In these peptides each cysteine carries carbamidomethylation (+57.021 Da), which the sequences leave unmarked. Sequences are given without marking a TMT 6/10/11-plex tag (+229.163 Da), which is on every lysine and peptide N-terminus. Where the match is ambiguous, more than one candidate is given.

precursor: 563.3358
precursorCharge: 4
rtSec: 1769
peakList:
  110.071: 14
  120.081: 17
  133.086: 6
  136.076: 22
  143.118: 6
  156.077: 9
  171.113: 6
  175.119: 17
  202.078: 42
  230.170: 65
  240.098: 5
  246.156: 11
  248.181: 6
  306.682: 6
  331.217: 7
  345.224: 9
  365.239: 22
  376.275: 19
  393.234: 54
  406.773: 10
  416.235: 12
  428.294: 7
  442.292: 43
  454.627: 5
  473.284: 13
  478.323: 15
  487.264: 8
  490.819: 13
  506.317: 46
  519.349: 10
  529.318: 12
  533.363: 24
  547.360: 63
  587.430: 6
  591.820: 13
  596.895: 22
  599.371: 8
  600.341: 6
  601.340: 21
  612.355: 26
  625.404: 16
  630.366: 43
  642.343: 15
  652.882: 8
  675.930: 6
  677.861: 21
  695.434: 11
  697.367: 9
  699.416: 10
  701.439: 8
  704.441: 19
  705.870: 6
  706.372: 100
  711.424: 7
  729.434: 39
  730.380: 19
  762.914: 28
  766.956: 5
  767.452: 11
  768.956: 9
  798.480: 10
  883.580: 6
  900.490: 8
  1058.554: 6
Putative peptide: KPQAPIVGTGLEQQVAR, probability 0.99
Mods: only the fixed ones; Chemical formula: C94[13C]8H174N26[15N]2O28; Calculated mass: 2249.3261 Da; Error: -5.3 ppm; Explained intensity: 34%; Bond coverage: 15 of 16; Residues the ladder does not order: P2-Q3
Marked peaks:
y1 175.119
tag ion 230.170
y2 246.156
y3 345.224
b3++ 406.773
b4++ 442.292
y4 473.284
b5++ 490.819
b6++ 547.360
b1 587.430
b7++ 596.895
y5 601.340
b8++ 625.404
b9++ 675.930
b10-H2O++ 695.434
b10++ 704.441
y6 730.380
b4 883.580
y8 900.490
y10 1058.554

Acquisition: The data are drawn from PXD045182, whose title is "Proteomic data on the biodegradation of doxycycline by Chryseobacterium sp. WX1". The specimen is from Chryseobacterium sp. P567. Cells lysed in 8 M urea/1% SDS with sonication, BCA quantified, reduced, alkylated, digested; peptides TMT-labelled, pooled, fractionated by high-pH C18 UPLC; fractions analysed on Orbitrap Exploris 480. Experimental condition: strain: WX1; material: cells; time: 24 h; medium: doxycycline degradation medium. enzyme=trypsin. Instrument and fragmentation method: Orbitrap Exploris 480, HCD.